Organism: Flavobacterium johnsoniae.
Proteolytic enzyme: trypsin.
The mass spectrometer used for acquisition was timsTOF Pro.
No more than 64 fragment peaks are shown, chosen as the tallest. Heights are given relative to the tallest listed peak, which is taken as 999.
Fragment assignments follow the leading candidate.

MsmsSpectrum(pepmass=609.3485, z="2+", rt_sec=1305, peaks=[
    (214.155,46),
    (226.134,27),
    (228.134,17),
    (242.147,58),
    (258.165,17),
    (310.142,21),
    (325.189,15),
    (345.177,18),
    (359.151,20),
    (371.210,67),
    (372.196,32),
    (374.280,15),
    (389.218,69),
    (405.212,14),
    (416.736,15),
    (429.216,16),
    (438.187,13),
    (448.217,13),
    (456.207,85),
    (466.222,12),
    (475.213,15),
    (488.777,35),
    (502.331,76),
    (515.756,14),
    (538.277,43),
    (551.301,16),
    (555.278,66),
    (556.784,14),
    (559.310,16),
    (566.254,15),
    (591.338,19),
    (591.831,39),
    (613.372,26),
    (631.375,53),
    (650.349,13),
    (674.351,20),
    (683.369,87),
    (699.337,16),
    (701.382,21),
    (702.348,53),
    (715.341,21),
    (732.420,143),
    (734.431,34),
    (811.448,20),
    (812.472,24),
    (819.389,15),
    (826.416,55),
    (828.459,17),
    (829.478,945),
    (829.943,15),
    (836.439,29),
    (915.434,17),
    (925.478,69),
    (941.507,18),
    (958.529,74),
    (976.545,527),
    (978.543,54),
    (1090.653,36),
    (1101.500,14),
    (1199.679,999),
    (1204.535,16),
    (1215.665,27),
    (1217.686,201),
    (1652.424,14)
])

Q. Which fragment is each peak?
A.
374.280	y3 +VKK
502.331	y4 +Q
631.375	y5 +E
732.420	y6 +T
829.478	y7 +P
976.545	y8 +F
488.777	y8(2+)
242.147	b2 +QI
389.218	b3 +F
613.372	y5-H2O
958.529	y8-H2O
371.210	b3-H2O
372.196	b3-NH3
699.337	b6-NH3
826.416	b7-H2O
925.478	b8-H2O
214.155	a2
1217.686	prec
228.134	int. QV
456.207	int. PTEQ
555.278	int. PTEQV
683.369	int. PTEQVK

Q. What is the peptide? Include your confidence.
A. QIFPTEQVKK [very strong]

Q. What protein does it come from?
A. Cyclohex-1-ene-1-carbonyl-CoA dehydrogenase (SAMN05444388_103441, A0A1M5LF86), residues 35 to 44 (shared; other genes: 1).